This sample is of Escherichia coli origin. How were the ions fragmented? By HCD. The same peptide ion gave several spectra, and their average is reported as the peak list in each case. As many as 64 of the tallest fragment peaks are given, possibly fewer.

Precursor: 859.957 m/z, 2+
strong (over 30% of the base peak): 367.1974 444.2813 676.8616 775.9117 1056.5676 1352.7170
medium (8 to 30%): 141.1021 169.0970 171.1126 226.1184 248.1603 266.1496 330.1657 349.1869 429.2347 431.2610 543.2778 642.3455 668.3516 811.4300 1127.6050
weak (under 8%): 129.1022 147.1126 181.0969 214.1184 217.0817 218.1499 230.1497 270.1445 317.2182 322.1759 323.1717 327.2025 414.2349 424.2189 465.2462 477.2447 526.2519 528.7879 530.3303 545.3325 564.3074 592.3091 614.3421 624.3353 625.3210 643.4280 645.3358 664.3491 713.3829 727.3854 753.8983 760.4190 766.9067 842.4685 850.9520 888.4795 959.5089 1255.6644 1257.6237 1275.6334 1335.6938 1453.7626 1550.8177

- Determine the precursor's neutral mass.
  With 1.00728 as the proton mass, (m/z − 1.00728) × 2 = 1717.899 Da.

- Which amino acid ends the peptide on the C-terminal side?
  Lysine (K)

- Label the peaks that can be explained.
  147.1126 -> y1; 248.1603 -> y2; 444.2813 -> y4; 545.3325 -> y5; 888.4795 -> y8; 1056.5676 -> y10; 528.7879 -> y10++; 1127.6050 -> y11; 564.3074 -> y11++; 1255.6644 -> y12; 1352.7170 -> y13; 676.8616 -> y13++; 1453.7626 -> y14; 727.3854 -> y14++; 1550.8177 -> y15; 775.9117 -> y15++; 811.4300 -> y16++; 169.0970 -> b2; 266.1496 -> b3; 367.1974 -> b4; 592.3091 -> b6; 1275.6334 -> b13; 129.1022 -> y1-H2O; 230.1497 -> y2-H2O; 1335.6938 -> y13-NH3; 668.3516 -> y13-NH3++; 766.9067 -> y15-H2O++; 349.1869 -> b4-H2O; 645.3358 -> b7-H2O; 1257.6237 -> b13-H2O; 141.1021 -> a2; 850.9520 -> parent-H2O++; 226.1184 -> int PQ; 270.1445 -> int APT; 424.2189 -> int PTPQ; 465.2462 -> int PQAPA

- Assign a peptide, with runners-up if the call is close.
  PAPTPQAPAQNTTPVTK (confidence 0.99)

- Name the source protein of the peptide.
  Septum site-determining protein MinC (minC, P18196), residues 108 to 124.

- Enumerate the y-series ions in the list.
  y1, y2, y4, y5, y8, y10, y11, y12, y13, y14, y15 and y16.

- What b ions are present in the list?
  b2, b3, b4, b6 and b13.